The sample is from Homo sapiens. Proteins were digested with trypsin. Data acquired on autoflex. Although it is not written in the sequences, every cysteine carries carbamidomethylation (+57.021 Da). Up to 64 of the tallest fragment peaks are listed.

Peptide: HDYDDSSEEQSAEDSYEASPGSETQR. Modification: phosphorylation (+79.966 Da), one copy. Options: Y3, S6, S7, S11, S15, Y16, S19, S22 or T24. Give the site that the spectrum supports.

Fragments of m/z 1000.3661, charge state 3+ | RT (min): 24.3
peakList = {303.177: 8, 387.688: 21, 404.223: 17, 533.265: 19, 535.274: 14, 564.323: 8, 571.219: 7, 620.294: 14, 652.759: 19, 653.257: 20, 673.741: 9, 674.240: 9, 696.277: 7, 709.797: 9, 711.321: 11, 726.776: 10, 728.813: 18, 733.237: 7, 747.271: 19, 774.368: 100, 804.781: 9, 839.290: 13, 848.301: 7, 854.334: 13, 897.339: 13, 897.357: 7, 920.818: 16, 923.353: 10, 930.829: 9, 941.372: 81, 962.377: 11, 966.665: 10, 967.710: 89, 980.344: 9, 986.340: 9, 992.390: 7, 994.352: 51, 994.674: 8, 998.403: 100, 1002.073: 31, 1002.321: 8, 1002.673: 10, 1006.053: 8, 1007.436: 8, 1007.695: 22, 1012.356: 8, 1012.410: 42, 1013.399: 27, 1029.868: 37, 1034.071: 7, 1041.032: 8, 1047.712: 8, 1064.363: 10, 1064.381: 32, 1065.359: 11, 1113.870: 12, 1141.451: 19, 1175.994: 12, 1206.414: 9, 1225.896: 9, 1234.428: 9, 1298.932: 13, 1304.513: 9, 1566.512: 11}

For y8 at 941.372, y9 at 1012.410 and b18++ at 1029.868, S19 gives a match and placement on Y16 gives none. Judged by y7++ at 387.688, y5 at 620.294 and y7 at 774.368, the fit is to S19 and not to S22. S19 fits y8 at 941.372, y9 at 1012.410 and b18++ at 1029.868; the alternative, S15, fails to. The modification is assigned to S19: HDYDDSSEEQSAEDSYEAS(+79.97)PGSETQR.

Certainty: 98%
Fragment assignments:
- 303.177: y2
- 387.688: y7++
- 404.223: y3
- 533.265: y4
- 571.219: y10++
- 620.294: y5
- 652.759: y11++
- 653.257: y11++ M+1
- 673.741: b12-H2O++
- 674.240: b12-NH3++
- 696.277: y12++
- 733.237: b6
- 747.271: b13++
- 774.368: y7
- 804.781: b14++
- 839.290: b15-H2O++
- 848.301: b15++
- 897.339: y16++
- 920.818: b16-H2O++
- 923.353: y8-H2O
- 941.372: y8
- 967.710: precursor-H3PO4+++
- 994.352: b17++
- 1012.410: y9
- 1029.868: b18++
- 1064.381: b19-H3PO4++
- 1141.451: y10
- 1206.414: b10
- 1304.513: y11